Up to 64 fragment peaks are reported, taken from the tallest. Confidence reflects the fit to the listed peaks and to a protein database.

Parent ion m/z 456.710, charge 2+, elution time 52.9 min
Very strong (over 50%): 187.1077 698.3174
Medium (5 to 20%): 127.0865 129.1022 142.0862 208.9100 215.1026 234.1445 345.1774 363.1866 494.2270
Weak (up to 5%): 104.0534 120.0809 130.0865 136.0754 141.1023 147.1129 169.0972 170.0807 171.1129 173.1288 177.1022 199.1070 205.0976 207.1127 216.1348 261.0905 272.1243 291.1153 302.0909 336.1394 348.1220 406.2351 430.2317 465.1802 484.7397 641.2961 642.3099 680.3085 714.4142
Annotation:
y1+ +K 147.1129
y2+ +S 234.1445
y3+ +E 363.1866
y4+ +M 494.2270
y5+ +F 641.2961
y6+ +G 698.3174
b2+ +DV 215.1026
b3+ +G 272.1243
y1-H2O+ 129.1022
y1-NH3+ 130.0865
y2-H2O+ 216.1348
y3-H2O+ 345.1774
y6-H2O+ 680.3085
a2+ 187.1077
internal GF-CO 177.1022
internal GF 205.0976
internal ME 261.0905
internal GFM 336.1394
internal MES 348.1220
internal GFME 465.1802
immonium M 104.0534
immonium F 120.0809
Ranked matches: {"DVGFMESK": 0.99}
Bonds covered: 6 of 7 | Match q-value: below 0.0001 | Precursor neutral mass: 911.405 Da

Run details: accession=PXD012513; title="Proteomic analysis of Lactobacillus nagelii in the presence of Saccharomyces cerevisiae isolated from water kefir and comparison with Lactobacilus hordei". Experimental condition: organism: Liquorilactobacillus hordei; strain: TMW 1.1822; material: whole culture cells; treatment: none (single culture); time: 10 hour; medium: water kefir medium. Peptides were produced with trypsin as the protease. Mass spectrometer: Q Exactive HF. Fragmentation method: HCD.